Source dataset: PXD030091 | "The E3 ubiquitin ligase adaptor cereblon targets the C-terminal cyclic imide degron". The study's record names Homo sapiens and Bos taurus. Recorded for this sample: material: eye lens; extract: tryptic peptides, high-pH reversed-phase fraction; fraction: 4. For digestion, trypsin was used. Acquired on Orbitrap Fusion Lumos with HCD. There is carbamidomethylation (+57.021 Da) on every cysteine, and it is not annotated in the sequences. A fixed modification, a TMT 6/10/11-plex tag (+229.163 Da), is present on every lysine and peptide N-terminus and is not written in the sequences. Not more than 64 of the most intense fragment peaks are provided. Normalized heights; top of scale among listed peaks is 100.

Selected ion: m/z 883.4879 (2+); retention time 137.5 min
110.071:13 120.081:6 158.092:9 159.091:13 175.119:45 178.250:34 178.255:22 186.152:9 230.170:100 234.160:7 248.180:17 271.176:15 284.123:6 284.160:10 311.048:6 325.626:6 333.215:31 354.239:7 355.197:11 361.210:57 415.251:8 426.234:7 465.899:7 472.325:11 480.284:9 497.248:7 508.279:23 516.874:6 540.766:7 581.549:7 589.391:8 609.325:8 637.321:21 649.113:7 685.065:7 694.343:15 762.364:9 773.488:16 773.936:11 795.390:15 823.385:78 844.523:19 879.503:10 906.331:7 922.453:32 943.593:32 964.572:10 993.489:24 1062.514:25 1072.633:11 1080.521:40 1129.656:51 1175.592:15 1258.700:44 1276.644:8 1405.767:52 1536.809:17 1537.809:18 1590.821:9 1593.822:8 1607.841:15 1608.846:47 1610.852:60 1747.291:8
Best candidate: MFEGEVASLTAILR
Conf.: 99%
Not ruled out: none
Formula: C76[13C]4H133N18[15N]O23S
Mass error: -2.0 ppm
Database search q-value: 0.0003
Protein: protein-ribulosamine 3-kinase (FN3KRP, Q0P592)
Position in protein: 51-64
Protein's organism: Bos taurus
Stretches of unproven order: L9-T10, A11-L13
Marked peaks:
y(1) 175.119
y(4) 472.325
y(7) 773.488
y(8) 844.523
y(9) 943.593
y(10) 1072.633
y(11) 1129.656
y(12) 1258.700
y(13) 1405.767
b(1) 361.210
b(2) 508.279
b(3) 637.321
b(4) 694.343
b(5) 823.385
b(6) 922.453
b(7) 993.489
b(8) 1080.521
y(1)-NH3 158.092
y(2)-NH3 271.176
b(8)-H2O 1062.514
b(9)-H2O 1175.592
b(10)-H2O 1276.644
a(1) 333.215
a(2) 480.284
a(3) 609.325
a(5) 795.390
immonium F 120.081
tag ion 230.170